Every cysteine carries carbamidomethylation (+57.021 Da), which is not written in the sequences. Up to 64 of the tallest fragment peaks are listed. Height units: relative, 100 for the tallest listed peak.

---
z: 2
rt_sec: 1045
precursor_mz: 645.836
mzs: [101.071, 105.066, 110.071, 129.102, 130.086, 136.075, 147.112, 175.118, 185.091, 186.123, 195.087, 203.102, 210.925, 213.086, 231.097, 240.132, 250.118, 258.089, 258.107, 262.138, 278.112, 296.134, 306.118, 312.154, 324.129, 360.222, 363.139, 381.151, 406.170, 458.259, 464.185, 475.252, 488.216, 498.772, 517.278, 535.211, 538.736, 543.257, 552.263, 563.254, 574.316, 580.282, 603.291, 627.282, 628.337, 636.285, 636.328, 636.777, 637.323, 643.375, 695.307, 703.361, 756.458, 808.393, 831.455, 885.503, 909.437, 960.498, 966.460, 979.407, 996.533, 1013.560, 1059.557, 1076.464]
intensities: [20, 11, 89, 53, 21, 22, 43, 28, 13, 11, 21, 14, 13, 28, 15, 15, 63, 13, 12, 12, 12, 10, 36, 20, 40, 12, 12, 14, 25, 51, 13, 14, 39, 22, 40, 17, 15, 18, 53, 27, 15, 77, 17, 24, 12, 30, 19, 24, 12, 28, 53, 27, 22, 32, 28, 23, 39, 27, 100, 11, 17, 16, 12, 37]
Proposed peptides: {"NYQEIGKPVDK": "secure, 99%"}
Mods: none; Elemental formula: C57H91N15O19; Share of listed intensity explained: 29%; Bond coverage: 7 of 10; Source protein: Endothelin-converting enzyme homolog isoform X1 (LOC116305239, A0A6P8IYD3); Residues: 562-572; Neutral mass: 1289.657 Da
Ions assigned:
m/z 101.071: imm(Q)
m/z 129.102: y1-H2O
m/z 130.086: y1-NH3
m/z 136.075: imm(Y)
m/z 147.112: y1
m/z 250.118: a2
m/z 262.138: y2
m/z 278.112: b2
m/z 312.154: PVD internal
m/z 406.170: b3
m/z 458.259: y4
m/z 498.772: y9-NH3 2+
m/z 535.211: b4
m/z 637.323: precursor-NH3 2+
m/z 643.375: y6
m/z 756.458: y7
m/z 885.503: y8
m/z 996.533: y9-NH3
m/z 1013.560: y9
Another precursor seems to contribute: EGHGTIDSGNFR, 2+, precursor 645.30. Ions: y1 175.118, b3 324.129, b4 381.151, y5 580.282, y6 695.307, y7 808.393, y8 909.437, y9 966.460

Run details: The specimen is from Actinia fragacea. Recorded for this sample: material: nematocysts; extract: SDT buffer protein extract, trypsin digest. The proteins had been digested by trypsin. Analysis was carried out on Q Exactive HF.